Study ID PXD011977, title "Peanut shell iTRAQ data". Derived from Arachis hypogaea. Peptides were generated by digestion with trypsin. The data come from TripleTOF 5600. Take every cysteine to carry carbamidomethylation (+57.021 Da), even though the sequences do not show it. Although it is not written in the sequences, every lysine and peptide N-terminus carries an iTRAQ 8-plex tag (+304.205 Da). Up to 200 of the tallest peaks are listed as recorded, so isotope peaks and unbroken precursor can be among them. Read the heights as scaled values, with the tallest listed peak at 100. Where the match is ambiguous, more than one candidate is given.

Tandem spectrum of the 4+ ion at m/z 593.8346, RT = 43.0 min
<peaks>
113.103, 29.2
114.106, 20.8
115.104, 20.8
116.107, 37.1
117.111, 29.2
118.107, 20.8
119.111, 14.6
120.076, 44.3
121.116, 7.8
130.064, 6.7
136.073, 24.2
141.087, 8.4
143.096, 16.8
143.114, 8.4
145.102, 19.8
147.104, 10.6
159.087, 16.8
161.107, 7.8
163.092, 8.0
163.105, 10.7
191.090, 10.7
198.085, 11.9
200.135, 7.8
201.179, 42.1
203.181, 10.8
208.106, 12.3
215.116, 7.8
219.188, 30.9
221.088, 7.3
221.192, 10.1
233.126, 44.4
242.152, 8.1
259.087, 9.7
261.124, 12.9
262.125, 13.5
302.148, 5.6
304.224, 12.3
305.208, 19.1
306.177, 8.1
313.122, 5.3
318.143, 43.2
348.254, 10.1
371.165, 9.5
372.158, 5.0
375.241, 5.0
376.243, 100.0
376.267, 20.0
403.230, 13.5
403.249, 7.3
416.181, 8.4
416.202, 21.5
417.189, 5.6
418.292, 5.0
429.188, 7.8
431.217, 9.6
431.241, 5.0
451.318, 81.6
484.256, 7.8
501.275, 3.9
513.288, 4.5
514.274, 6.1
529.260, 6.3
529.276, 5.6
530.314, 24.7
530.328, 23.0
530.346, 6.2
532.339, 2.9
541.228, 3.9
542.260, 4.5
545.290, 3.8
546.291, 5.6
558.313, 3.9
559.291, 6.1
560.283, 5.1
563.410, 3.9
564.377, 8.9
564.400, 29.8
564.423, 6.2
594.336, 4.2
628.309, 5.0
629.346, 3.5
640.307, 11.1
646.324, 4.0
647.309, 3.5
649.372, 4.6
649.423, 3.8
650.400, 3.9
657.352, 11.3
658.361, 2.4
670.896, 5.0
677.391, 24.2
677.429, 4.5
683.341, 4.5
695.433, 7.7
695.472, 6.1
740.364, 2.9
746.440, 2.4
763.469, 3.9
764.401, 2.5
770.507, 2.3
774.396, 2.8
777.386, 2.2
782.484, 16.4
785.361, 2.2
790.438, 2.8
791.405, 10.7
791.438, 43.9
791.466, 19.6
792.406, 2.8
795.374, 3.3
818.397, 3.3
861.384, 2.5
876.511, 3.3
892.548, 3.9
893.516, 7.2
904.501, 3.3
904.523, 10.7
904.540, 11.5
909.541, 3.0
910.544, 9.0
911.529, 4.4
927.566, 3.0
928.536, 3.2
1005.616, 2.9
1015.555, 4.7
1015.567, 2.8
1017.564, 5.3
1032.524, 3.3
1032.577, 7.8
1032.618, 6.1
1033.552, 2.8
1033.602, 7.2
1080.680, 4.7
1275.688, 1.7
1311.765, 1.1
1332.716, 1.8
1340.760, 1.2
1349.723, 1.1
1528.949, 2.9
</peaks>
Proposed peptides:
- APGFNIQPYGIQSMLK (99%)
PTMs: only the fixed ones
Calculated mass: 2371.3183 Da
Error: -3.8 ppm
Share of listed intensity explained: 44%
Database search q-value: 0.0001
Residues whose order the peaks leave open: P2-G3, P8-G10
Assignments: 113.103: reporter ion, 114.106: reporter ion, 115.104: reporter ion, 116.107: reporter ion, 117.111: reporter ion, 118.107: reporter ion, 119.111: reporter ion, 121.116: reporter ion, 136.073: imm(Y), 318.143: internal PYG, 348.254: a1, 376.243: b1, 451.318: y1, 529.276: internal PGFNI, 530.328: b3, 559.291: internal PYGIQ, 564.400: y2, 646.324: internal PYGIQS, 677.391: b4, 695.433: y3, 774.396: b5-NH3, 782.484: y4, 791.438: b5, 791.466: y11++, 893.516: y5-NH3, 904.523: b6, 910.544: y5, 1005.616: y6-H2O, 1015.555: b7-NH3, 1032.577: b7, 1275.688: b9-NH3, 1332.716: b10-NH3, 1340.760: y9, 1349.723: b10